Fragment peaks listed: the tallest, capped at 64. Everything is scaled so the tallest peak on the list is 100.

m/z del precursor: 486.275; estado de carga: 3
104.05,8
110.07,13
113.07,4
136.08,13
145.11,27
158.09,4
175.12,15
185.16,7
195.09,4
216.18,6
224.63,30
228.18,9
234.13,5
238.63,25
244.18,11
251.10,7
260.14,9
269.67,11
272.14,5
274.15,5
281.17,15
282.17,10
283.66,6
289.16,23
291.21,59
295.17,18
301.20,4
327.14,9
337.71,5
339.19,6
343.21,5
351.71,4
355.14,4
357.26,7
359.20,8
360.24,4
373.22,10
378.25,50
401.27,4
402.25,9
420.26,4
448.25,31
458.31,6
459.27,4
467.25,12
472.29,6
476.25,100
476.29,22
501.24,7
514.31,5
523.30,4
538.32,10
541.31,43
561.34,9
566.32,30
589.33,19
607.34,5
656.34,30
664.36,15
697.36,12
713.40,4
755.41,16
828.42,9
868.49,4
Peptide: (itraq4)-HGHILVDYSK(itraq4) - 99%
Share of listed intensity explained: 56% | Bonds covered: 9 of 9 | Specificity: one end was not made by the enzyme | Order taken from the database: none
Peak labels:
mz,ion
291.21,y1+
378.25,y2+
541.31,y3+
656.34,y4+
755.41,y5+
868.49,y6+
282.17,b1+
339.19,b2+
476.25,b3+
238.63,b3++
589.33,b4+
295.17,b4++
351.71,b5++
360.24,y2-H2O+
523.30,y3-H2O+
448.25,a3+
561.34,a4+
195.09,int. GH
251.10,int. YS
110.07,Imm-H
136.08,Imm-Y
145.11,tag ion

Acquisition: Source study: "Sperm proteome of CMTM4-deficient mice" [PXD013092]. Source organism: Mus musculus. Recorded for this sample: material: sperm; itraq mix: Cmtm4 knockout and wild type. Protein digestion was performed with trypsin. Measurements were performed with Q Exactive as the instrument.